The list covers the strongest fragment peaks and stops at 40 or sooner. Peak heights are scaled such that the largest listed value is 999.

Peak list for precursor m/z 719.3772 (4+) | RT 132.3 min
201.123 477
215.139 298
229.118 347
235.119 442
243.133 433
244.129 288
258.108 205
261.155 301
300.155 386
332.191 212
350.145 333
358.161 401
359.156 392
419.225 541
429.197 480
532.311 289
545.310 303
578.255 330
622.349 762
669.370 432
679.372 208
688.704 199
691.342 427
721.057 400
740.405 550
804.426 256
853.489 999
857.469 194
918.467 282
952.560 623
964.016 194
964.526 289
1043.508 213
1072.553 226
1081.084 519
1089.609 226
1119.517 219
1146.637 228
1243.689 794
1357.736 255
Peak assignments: 261.155 y(3) +GGK | 332.191 y(4) +A | 419.225 y(5) +S | 532.311 y(6) +L | 669.370 y(7) +H | 740.405 y(8) +A | 853.489 y(9) +I | 952.560 y(10) +V | 1089.609 y(11) +H | 545.310 y(11)++ | 1146.637 y(12) +G | 1243.689 y(13) +P | 622.349 y(13)++ | 1357.736 y(14) +N | 679.372 y(14)++ | 964.016 y(19)++ | 688.704 y(20)+++ +H | 1081.084 y(21)++ +P | 721.057 y(21)+++ | 244.129 b(3) +TAA | 359.156 b(4) +D | 1072.553 y(21)-NH3++ | 201.123 LS internal | 215.139 IE-CO internal | 229.118 DI internal | 235.119 PH internal | 243.133 IE internal | 258.108 AAD internal | 300.155 ADI internal | 350.145 PHD internal | 358.161 DIE internal | 429.197 ADIE internal | 578.255 PHDVE internal | 691.342 PHDVEI internal | 964.526 y(19)++ isotope
Candidates, best first: {"TAADIELPHDVEIINPGHVIAHLSAGGK": 0.90}
Mods: none
Chemical formula: C127H204N36O40
Precursor error: -8.3 ppm
Bond coverage: 17 of 27
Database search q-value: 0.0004
Protein's organism: Cupriavidus metallidurans
Precursor neutral mass: 2873.480 Da

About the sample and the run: Taxon: Cupriavidus metallidurans CH34. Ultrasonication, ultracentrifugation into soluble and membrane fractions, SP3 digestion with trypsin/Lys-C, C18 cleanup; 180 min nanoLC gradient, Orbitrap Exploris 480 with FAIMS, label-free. Sample details: medium: Tris-buffered mineral salt medium with sodium gluconate. The digest was prepared with trypsin. MS instrument: Orbitrap Exploris 480 | fragmentation: HCD.